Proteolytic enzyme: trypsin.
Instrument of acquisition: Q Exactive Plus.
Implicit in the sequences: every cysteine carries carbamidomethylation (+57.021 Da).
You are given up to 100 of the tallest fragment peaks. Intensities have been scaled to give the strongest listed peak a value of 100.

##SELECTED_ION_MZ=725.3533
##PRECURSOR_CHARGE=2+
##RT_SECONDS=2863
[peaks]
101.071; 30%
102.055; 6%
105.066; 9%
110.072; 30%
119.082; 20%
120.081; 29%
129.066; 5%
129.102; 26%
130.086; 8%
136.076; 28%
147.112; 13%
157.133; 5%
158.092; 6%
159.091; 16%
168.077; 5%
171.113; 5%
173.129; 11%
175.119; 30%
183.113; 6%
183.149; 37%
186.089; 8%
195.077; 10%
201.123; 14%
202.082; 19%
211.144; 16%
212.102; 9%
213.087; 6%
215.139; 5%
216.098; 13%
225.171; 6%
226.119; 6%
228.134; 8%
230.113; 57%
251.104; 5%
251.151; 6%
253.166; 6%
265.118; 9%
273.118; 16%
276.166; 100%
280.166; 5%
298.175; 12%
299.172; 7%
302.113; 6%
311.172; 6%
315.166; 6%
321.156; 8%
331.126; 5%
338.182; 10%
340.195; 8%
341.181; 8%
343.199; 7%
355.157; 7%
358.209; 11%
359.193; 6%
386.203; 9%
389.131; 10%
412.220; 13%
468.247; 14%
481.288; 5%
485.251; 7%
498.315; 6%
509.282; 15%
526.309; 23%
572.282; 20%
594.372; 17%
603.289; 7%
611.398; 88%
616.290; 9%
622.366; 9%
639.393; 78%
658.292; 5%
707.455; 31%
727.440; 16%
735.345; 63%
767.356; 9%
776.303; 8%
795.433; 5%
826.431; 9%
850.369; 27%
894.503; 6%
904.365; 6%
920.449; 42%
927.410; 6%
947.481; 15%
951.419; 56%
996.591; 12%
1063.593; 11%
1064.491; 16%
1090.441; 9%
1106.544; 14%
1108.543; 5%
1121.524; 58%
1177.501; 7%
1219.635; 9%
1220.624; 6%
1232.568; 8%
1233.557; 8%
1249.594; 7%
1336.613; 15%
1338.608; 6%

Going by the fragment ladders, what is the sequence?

Converting the precursor at m/z 725.3533 (2+) to neutral mass gives 1448.692 Da.

y-ion series, C-terminus onward, starting at 19.018 (water plus a proton):
y1 175.119: +156.101 = R
y2 338.182: +163.063 = Y
y3 485.251: +147.069 = F
y4 572.282: +87.031 = S
y5 735.345: +163.063 = Y
y6 850.369: +115.024 = D
y7 951.419: +101.050 = T
y9 1121.524: +170.105 = possibly A + V, or G + L/I (order not shown)
y10 1249.594: +128.070 = Q
y11 1336.613: +87.019 = S
Whole peptide (MH+) minus the last y ion: 113.09 = L/I

In the b series, reading runs from the N-terminus and begins at a proton (1.007):
b2 201.123: +200.116 = possibly L/I + S, or T + V (order not shown)
b4 386.203: +185.080 = possibly A + N, or G + Q (order not shown)

Joining the ladders at b 386.203 and y 1121.524: 57.02 = G
Joining the ladders at b 386.203 and y 951.419: 113.08 = L/I

Record: peptide ISQGLTDYSFYR, matched; mass 1448.694 Da, calculated. The steps do not tell L from I, so the letters chosen there are not shown by the ladders.

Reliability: 99%
Peak labels: {"immonium Q": 101.071, "immonium F": 120.081, "immonium Y": 136.076, "y1-NH3": 158.092, "a2": 173.129, "y1": 175.119, "b2-H2O": 183.113, "b2": 201.123, "SQG internal": 273.118, "QGL internal": 299.172, "b3-H2O": 311.172, "y2-NH3": 321.156, "y2": 338.182, "a4": 358.209, "b4": 386.203, "y3": 485.251, "y4": 572.282, "y10-H2O^2+": 616.290, "y5": 735.345, "y6": 850.369, "y7": 951.419, "y9": 1121.524, "y10-NH3": 1232.568, "y10": 1249.594, "y11": 1336.613}